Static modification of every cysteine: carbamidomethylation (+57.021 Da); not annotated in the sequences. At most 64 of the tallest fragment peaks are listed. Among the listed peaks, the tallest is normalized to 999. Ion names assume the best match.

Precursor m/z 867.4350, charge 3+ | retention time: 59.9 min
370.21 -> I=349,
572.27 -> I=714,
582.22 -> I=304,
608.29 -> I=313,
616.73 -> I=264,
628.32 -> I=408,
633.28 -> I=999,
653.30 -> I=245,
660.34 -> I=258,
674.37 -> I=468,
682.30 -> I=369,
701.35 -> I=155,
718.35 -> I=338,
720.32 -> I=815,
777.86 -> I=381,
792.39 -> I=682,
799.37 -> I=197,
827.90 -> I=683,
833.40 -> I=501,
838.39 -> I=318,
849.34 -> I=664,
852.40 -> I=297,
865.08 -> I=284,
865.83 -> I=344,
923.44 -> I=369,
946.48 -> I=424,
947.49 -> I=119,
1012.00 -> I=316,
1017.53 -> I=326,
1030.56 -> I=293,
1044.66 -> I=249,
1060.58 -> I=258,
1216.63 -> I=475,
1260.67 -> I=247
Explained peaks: -
Best match: unidentified

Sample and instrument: The material is from Arabidopsis thaliana. GS-tagged KNL2 was affinity-purified on IgG magnetic beads from PSB-D cell extracts, separated by SDS-PAGE, and the gel lanes were sliced and digested in-gel with trypsin. Peptides were run on a C18 nanoLC coupled to a maXis plus UHR-QTOF with DDA and CID. Experimental condition: extract: IgG bead affinity purification, in-gel tryptic digest. Protein cleavage by trypsin. MS instrument: maXis.